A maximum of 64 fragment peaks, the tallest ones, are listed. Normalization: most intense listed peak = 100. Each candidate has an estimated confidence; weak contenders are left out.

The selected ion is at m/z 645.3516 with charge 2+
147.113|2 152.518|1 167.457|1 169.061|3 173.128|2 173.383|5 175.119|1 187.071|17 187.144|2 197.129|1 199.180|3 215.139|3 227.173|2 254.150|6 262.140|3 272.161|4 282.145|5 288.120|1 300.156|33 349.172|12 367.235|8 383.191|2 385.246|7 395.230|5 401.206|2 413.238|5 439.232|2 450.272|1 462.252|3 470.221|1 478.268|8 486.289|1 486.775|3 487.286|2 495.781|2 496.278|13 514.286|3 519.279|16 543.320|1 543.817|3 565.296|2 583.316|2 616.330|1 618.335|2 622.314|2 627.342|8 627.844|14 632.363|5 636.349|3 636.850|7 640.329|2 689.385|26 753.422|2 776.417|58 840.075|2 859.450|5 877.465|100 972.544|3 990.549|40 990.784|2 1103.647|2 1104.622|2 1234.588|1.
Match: EGLLTSGLGLSDK
Confidence: near certain
Precursor mass error: +0.9 ppm
Explained intensity: 80%
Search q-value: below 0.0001
Protein: Uncharacterized protein (FEAC_09110, A0A0D8FW20)
Position in protein: 219-231
Taxon: Ferrimicrobium acidiphilum
Residues the ladder does not order: E1-G2
Labelled peaks:
147.113|2[y1] 152.518|1[unknown] 167.457|1[unknown] 169.061|3[b2-H2O] 173.128|2[unknown] 173.383|5[unknown] 175.119|1[unknown] 187.071|17[b2] 187.144|2[LT-CO internal] 197.129|1[LT-H2O internal] 199.180|3[unknown] 215.139|3[LT internal] 227.173|2[unknown] 254.150|6[unknown] 262.140|3[y2] 272.161|4[a3] 282.145|5[b3-H2O] 288.120|1[unknown] 300.156|33[b3] 349.172|12[y3] 367.235|8[unknown] 383.191|2[unknown] 385.246|7[a4] 395.230|5[b4-H2O] 401.206|2[unknown] 413.238|5[b4] 439.232|2[y9 2+] 450.272|1[unknown] 462.252|3[y4] 470.221|1[unknown] 478.268|8[unknown] 486.289|1[unknown] 486.775|3[y10-H2O 2+] 487.286|2[unknown] 495.781|2[y10 2+] 496.278|13[b5-H2O] 514.286|3[b5] 519.279|16[y5] 543.320|1[y11-H2O 2+] 543.817|3[unknown] 565.296|2[unknown] 583.316|2[b6-H2O] 616.330|1[unknown] 618.335|2[unknown] 622.314|2[unknown] 627.342|8[unknown] 627.844|14[unknown] 632.363|5[y6] 636.349|3[parent-H2O 2+] 636.850|7[unknown] 640.329|2[b7-H2O] 689.385|26[y7] 753.422|2[b8-H2O] 776.417|58[y8] 840.075|2[unknown] 859.450|5[y9-H2O] 877.465|100[y9] 972.544|3[y10-H2O] 990.549|40[y10] 990.784|2[unknown] 1103.647|2[unknown] 1104.622|2[unknown] 1234.588|1[unknown].

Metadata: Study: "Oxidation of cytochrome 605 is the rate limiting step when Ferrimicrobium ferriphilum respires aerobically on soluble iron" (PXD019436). Source species: Ferrimicrobium acidiphilum DSM 19497. The sample: strain: DSM 19497; material: cells. The enzyme used for digestion was trypsin. Acquisition details: instrument Orbitrap Fusion, fragmentation HCD.